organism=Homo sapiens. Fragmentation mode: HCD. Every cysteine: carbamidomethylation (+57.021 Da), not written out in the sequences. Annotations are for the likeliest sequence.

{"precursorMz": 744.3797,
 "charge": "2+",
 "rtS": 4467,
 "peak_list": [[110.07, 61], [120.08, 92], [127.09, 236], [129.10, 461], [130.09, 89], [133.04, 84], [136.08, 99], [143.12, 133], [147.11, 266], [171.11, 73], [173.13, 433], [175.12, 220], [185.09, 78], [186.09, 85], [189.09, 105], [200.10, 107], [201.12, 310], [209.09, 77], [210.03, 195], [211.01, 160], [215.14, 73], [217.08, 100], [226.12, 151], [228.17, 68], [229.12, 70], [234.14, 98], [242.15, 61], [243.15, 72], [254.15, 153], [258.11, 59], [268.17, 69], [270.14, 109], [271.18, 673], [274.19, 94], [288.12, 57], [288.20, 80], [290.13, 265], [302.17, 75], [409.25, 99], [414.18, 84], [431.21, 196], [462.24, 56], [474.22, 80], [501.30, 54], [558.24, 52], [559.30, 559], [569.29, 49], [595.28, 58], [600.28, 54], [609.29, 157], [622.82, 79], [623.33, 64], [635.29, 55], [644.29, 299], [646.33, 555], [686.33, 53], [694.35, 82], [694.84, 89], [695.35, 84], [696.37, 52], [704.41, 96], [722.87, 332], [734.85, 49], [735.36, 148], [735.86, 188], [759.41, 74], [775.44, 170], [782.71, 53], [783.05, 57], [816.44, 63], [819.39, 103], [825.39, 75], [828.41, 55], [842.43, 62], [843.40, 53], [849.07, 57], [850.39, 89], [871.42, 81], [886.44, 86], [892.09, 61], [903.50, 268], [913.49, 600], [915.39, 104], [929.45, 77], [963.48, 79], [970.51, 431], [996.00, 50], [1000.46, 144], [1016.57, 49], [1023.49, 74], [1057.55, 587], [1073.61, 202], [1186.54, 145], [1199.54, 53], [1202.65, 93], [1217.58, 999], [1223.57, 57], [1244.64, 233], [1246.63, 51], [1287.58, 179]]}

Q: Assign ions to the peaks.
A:
175.12: y1
274.19: y2
462.24: y4
559.30: y5
646.33: y6
759.41: y7
816.44: y8
913.49: y9
970.51: y10
1057.55: y11
1217.58: y12
609.29: y12++
271.18: b2
431.21: b3
842.43: b8
929.45: b9
600.28: y12-H2O++
254.15: b2-NH3
414.18: b3-NH3
558.24: b5-NH3
825.39: b8-NH3
735.86: prec-NH3++
143.12: internal-GL-CO
171.11: internal-GL
173.13: internal-LS-CO
185.09: internal-SP
201.12: internal-LS
268.17: internal-PGL
133.04: Imm-C(cam)

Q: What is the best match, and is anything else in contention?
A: [+43.0058]-VKCSGPGLSPGMVR (99%)